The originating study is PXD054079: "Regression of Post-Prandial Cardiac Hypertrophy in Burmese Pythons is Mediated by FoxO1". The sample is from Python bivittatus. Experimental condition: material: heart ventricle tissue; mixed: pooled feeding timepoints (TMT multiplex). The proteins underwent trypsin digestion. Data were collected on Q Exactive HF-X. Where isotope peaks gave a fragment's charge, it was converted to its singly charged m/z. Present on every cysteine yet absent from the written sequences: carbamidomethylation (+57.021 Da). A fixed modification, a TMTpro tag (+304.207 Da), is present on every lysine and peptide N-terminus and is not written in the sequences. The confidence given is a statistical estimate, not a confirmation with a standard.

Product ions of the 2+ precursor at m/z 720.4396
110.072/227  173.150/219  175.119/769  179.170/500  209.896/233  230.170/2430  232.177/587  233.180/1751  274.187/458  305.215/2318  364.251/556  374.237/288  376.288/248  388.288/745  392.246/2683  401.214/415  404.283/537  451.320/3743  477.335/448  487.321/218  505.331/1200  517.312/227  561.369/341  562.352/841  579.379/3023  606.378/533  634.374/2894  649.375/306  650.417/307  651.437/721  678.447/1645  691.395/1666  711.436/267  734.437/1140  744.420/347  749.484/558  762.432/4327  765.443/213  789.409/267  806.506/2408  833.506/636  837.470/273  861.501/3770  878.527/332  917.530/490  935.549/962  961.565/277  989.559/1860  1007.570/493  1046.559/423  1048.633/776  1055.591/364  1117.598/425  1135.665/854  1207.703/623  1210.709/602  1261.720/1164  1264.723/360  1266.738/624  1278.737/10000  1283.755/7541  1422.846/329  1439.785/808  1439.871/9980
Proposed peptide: SLEGAVQK 0.99
Chemical formula: C51[13C]14H112N12[15N]4O19; Error: +0.4 ppm; Share of listed intensity explained: 58%; Backbone bonds with an ion: 7 of 7; Taxon: Python bivittatus; Neutral mass: 1438.865 Da
Explained peaks:
305.215 tag ion
364.251 a1
392.246 b1
451.320 y1
477.335 a2
487.321 b2-H2O
505.331 b2
561.369 y2-H2O
562.352 y2-NH3
579.379 y2
606.378 a3
634.374 b3
678.447 y3
691.395 b4
711.436 p-H2O^2
734.437 a5
744.420 b5-H2O
749.484 y4
762.432 b5
806.506 y5
833.506 a6
861.501 b6
917.530 y6-H2O
935.549 y6
961.565 a7
989.559 b7
1048.633 y7
1439.871 p